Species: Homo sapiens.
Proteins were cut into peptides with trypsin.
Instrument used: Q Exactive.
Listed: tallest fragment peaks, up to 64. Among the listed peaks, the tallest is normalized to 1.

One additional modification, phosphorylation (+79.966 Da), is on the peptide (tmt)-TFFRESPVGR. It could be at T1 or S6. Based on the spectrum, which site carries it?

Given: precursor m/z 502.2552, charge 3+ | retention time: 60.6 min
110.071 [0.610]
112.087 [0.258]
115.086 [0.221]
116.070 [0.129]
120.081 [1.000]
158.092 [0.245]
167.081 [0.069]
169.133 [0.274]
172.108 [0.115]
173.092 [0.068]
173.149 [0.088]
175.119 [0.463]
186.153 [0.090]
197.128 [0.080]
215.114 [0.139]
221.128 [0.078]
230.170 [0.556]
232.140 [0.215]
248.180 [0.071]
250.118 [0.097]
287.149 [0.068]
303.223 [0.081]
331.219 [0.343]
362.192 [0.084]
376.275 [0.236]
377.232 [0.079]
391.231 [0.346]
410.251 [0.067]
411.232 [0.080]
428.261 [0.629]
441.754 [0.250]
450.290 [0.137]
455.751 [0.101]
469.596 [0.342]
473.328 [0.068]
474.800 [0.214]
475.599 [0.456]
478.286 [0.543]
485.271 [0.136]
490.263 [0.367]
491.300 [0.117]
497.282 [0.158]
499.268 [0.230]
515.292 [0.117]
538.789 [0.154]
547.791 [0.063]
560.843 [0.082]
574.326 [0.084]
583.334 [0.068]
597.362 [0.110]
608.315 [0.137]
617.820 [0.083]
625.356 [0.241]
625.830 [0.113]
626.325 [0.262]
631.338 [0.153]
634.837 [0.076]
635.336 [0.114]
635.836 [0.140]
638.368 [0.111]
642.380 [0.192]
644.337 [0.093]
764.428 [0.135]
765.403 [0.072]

The peptide is (tmt)-TFFRES(ph)PVGR, with the modification on S6. When tested against b1 at 331.219, b4²⁺ at 391.231 and b2 at 478.286, the placement at S6 holds and the placement at T1 does not.

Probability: 99%
Marked peaks:
| m/z | ion |
|---|---|
| 175.119 | y1 |
| 232.140 | y2 |
| 428.261 | y4 |
| 331.219 | b1 |
| 478.286 | b2 |
| 625.356 | b3 |
| 391.231 | b4²⁺ |
| 455.751 | b5²⁺ |
| 158.092 | y1-NH3 |
| 215.114 | y2-NH3 |
| 410.251 | y4-H2O |
| 411.232 | y4-NH3 |
| 497.282 | y5-H3PO4 |
| 626.325 | y6-H3PO4 |
| 764.428 | b4-NH3 |
| 490.263 | b6-H3PO4²⁺ |
| 538.789 | b7-H3PO4²⁺ |
| 303.223 | a1 |
| 450.290 | a2 |
| 597.362 | a3 |
| 469.596 | p-H3PO4³⁺ |
| 169.133 | int. PV-CO |
| 197.128 | int. PV |
| 112.087 | R-NH3 immonium |
| 120.081 | F immonium |
| 230.170 | tag ion |